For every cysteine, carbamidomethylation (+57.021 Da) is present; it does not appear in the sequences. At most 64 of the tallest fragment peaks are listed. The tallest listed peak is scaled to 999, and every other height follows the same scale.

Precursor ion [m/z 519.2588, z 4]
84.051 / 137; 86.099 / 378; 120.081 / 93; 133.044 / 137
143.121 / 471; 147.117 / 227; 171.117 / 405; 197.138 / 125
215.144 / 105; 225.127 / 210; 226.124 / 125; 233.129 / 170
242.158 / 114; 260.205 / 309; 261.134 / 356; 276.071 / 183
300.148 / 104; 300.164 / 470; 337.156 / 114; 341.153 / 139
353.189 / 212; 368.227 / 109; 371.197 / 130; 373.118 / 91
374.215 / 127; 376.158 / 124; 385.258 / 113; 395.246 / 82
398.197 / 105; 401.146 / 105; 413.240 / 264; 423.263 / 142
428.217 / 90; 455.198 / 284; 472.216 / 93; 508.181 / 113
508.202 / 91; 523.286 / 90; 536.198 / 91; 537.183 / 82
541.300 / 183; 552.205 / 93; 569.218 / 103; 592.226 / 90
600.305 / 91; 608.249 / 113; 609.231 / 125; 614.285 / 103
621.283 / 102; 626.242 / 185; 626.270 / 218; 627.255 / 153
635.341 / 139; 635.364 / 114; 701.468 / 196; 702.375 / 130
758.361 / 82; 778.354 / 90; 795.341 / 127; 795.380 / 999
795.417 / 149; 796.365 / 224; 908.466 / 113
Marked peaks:
795.380 → y6
143.121 → a2
171.117 → b2
86.099 → imm(L/I)
413.240 → b4
541.300 → b5
423.263 → y3
635.341 → y5
133.044 → imm(C(cam))
371.197 → ELQ internal
908.466 → y7
398.197 → y6++
401.146 → DNNG internal
373.118 → CDP internal
523.286 → b5-H2O
778.354 → y6-NH3
758.361 → y13-H2O++
Match: GLELQPQDNNGLCDPYIK
Reliability: 0.90
Mass error: +10.8 ppm
Explained intensity: 36%
Residues the ladder does not order: G1-L2, E3-L4, P6-G11, D14-P15, Y16-K18

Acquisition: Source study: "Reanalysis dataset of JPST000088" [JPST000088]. Taxon: Homo sapiens. Raw data were re-searched with three search engines and a combined score under target-decoy FDR control. Runs are repeated analyses of the same fibroblast line, with no experimental groups. Cleaved with trypsin. The data come from TripleTOF 5600.